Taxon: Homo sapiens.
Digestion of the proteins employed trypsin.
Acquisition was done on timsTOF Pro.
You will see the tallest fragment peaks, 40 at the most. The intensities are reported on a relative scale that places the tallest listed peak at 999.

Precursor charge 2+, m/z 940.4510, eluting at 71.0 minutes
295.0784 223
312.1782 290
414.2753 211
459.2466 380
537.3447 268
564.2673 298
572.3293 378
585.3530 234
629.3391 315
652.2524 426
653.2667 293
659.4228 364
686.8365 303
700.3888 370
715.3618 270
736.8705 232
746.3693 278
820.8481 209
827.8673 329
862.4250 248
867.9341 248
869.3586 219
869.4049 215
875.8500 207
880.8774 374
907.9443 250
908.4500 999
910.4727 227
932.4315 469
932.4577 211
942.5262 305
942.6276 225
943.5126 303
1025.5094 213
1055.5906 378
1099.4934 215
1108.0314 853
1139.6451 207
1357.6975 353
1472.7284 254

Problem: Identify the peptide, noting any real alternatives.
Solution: M[+15.9949]M[+15.9949]LDQC[+71.0371]LELQLFHR
Probability correct: 99%

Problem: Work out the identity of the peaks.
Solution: 312.18 y2; 459.25 y3; 572.33 y4; 700.39 y5; 942.53 y7; 1055.59 y8; 1357.70 y10; 1472.73 y11; 736.87 y11++; 295.08 b2; 908.45 prec-CH4SO++

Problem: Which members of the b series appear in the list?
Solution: b2.

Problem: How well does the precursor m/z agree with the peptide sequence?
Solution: The calculated m/z comes out at 940.4468, for an error of +4.5 ppm.